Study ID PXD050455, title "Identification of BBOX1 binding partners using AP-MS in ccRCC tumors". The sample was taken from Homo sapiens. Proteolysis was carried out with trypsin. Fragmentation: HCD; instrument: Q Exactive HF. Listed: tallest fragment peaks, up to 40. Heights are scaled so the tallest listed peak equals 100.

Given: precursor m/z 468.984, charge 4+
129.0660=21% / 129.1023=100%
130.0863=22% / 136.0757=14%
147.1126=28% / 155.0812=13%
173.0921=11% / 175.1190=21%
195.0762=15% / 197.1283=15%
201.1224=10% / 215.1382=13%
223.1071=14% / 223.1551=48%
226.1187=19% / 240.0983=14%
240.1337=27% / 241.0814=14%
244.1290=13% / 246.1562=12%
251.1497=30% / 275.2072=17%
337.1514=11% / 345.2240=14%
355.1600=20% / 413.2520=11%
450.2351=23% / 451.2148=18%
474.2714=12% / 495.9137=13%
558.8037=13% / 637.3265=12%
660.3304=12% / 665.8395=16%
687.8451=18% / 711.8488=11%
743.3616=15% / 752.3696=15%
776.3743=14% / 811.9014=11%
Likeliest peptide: HIAEEADRKYE(cam)EVAR
Estimated probability: 0.65
Runners-up: nothing close
Peak assignments: immonium Y at 136.0757, y1 at 175.1190, a2 at 223.1551, b4^2+ at 226.1187, y2 at 246.1562, b2 at 251.1497, y3 at 345.2240, y4 at 474.2714, y5 at 660.3304, y11^2+ at 711.8488, y12^2+ at 776.3743